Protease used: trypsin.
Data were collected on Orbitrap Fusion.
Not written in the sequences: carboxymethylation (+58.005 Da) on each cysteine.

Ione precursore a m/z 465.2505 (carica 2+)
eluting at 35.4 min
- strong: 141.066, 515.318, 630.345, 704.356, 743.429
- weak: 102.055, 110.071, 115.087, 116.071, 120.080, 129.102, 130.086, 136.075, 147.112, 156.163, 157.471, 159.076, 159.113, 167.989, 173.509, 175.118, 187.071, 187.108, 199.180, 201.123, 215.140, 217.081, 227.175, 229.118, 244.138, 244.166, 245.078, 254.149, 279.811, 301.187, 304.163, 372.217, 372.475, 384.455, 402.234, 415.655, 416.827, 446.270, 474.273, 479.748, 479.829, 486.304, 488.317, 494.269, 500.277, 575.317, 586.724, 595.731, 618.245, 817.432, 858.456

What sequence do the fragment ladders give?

Precursor at m/z 465.2505 and 2+, hence neutral mass 928.486 Da.

y ions read from the C-terminal end; the starting point is water plus a proton (19.018):
y1 147.112: +128.094 = K
y2 244.166: +97.054 = P
y3 301.187: +57.021 = G
y4 402.234: +101.047 = T
y5 515.318: +113.084 = L/I
y6 630.345: +115.027 = D
y7 743.429: +113.084 = L/I
y8 858.456: +115.027 = D
Between the last y ion and the whole peptide (MH+): 71.04 = A

With a calculated mass of 928.487 Da, ADIDLTGPK is the matched peptide. The steps do not tell L from I, so the letters chosen there are not shown by the ladders.

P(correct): 0.99
Fragment matches: 630.345 (y6); 743.429 (y7); 515.318 (y5); 129.102 (y1-H2O); 187.071 (b2); 159.076 (a2); 301.187 (y3); 201.123 (internal DI-CO); 858.456 (y8); 402.234 (y4); 244.166 (y2); 229.118 (internal DI); 215.140 (internal LT); 147.112 (y1); 130.086 (y1-NH3); 372.217 (y7(2+))